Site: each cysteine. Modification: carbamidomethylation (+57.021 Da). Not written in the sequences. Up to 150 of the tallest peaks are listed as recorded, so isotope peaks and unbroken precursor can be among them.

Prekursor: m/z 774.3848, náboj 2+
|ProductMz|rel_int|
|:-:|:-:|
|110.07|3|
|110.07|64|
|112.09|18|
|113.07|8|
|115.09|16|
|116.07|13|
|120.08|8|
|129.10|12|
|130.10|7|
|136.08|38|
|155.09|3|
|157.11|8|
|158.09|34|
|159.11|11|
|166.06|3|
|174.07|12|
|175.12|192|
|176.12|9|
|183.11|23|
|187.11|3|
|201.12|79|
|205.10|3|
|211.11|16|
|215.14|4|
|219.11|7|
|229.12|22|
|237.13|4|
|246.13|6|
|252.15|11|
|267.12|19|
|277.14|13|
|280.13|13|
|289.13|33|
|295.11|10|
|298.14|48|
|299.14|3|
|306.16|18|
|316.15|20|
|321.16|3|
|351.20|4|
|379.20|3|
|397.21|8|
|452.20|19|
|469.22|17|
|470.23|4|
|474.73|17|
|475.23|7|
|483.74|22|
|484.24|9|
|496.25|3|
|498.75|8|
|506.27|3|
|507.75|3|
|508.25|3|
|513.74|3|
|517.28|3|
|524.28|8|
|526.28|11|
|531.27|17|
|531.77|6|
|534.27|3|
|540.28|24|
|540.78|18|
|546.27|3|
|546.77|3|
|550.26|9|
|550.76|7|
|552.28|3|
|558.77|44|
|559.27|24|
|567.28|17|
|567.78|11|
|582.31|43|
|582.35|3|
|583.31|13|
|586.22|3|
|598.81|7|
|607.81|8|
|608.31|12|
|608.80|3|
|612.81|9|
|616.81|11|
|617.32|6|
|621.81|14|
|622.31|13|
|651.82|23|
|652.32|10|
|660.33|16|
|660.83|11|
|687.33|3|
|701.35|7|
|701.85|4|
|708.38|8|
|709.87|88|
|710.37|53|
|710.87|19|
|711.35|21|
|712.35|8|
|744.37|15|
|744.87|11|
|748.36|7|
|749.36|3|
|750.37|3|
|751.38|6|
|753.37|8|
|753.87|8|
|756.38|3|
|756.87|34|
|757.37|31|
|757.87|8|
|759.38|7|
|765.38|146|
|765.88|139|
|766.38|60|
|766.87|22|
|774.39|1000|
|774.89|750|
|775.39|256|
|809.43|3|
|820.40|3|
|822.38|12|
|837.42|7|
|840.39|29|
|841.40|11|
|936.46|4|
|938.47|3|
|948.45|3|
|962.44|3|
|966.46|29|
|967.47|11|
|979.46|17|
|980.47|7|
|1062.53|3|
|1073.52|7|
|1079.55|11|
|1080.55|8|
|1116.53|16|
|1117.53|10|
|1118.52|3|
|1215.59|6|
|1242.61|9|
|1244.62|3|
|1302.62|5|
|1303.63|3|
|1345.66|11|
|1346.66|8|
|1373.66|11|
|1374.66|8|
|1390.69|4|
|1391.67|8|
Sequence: EVSVHREEIYMR
Probability: 99%
Molecular formula: C66H106N20O21S; Precursor error: -0.8 ppm; Matched intensity: 91%; Cleavages seen: 11 of 11; Protein: Translational regulator CsrA (csrA, A0A191W1G4); Order not fixed by the main ion series: none
Fragment matches: 175.12 = y1+ +R | 306.16 = y2+ +M | 469.22 = y3+ +Y | 582.31 = y4+ +I | 711.35 = y5+ +E | 840.39 = y6+ +E | 498.75 = y7++ +R | 567.28 = y8++ +H | 616.81 = y9++ +V | 660.33 = y10++ +S | 709.87 = y11++ +V | 229.12 = b2+ +EV | 316.15 = b3+ +S | 552.28 = b5+ +VH | 708.38 = b6+ +R | 837.42 = b7+ +E | 966.46 = b8+ +E | 483.74 = b8++ | 1079.55 = b9+ +I | 540.28 = b9++ | 1242.61 = b10+ +Y | 621.81 = b10++ | 1373.66 = b11+ +M | 687.33 = b11++ | 157.11 = y1-H2O+ | 158.09 = y1-NH3+ | 289.13 = y2-NH3+ | 452.20 = y3-NH3+ | 822.38 = y6-H2O+ | 979.46 = y7-NH3+ | 1116.53 = y8-NH3+ | 558.77 = y8-NH3++ | 1215.59 = y9-NH3+ | 607.81 = y9-H2O++ | 1302.62 = y10-NH3+ | 651.82 = y10-NH3++ | 701.35 = y11-NH3++ | 211.11 = b2-H2O+ | 298.14 = b3-H2O+ | 397.21 = b4-H2O+ | 534.27 = b5-H2O+ | 820.40 = b7-NH3+ | 948.45 = b8-H2O+ | 474.73 = b8-H2O++ | 1062.53 = b9-NH3+ | 531.27 = b9-H2O++ | 612.81 = b10-H2O++ | 201.12 = a2+ | 524.28 = a5+ | 809.43 = a7+ | 938.47 = a8+ | 1345.66 = a11+ | 765.38 = precursor-H2O++ | 774.39 = precursor++ | 159.11 = internal VS-CO | 187.11 = internal VS | 237.13 = internal VH | 267.12 = internal YM-CO | 295.11 = internal YM | 110.07 = Imm-H | 112.09 = Imm-R-NH3 | 136.08 = Imm-Y | 176.12 = y1+ M+1 | 299.14 = b3-H2O+ M+1 | 470.23 = y3+ M+1 | 475.23 = b8-H2O++ M+1 | 484.24 = b8++ M+1 | 531.77 = b9-H2O++ M+1 | 540.78 = b9++ M+1 | 559.27 = y8-NH3++ M+1 | 567.78 = y8++ M+1 | 583.31 = y4+ M+1 | 608.31 = y9-H2O++ M+1 | 617.32 = y9++ M+1 | 622.31 = b10++ M+1 | 652.32 = y10-NH3++ M+1 | 660.83 = y10++ M+1 | 701.85 = y11-NH3++ M+1 | 710.37 = y11++ M+1 | 710.87 = y11++ M+2 | 712.35 = y5+ M+1 | 765.88 = precursor-H2O++ M+1 | 766.38 = precursor-H2O++ M+2 | 766.87 = precursor-H2O++ M+3 | 774.89 = precursor++ M+1 | 775.39 = precursor++ M+2 | 841.40 = y6+ M+1 | 967.47 = b8+ M+1 | 980.47 = y7-NH3+ M+1 | 1080.55 = b9+ M+1 | 1117.53 = y8-NH3+ M+1 | 1118.52 = y8-NH3+ M+2 | 1303.63 = y10-NH3+ M+1 | 1346.66 = a11+ M+1 | 1374.66 = b11+ M+1

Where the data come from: organism=Vibrio anguillarum. The proteins underwent trypsin digestion. Acquired on Q Exactive with HCD.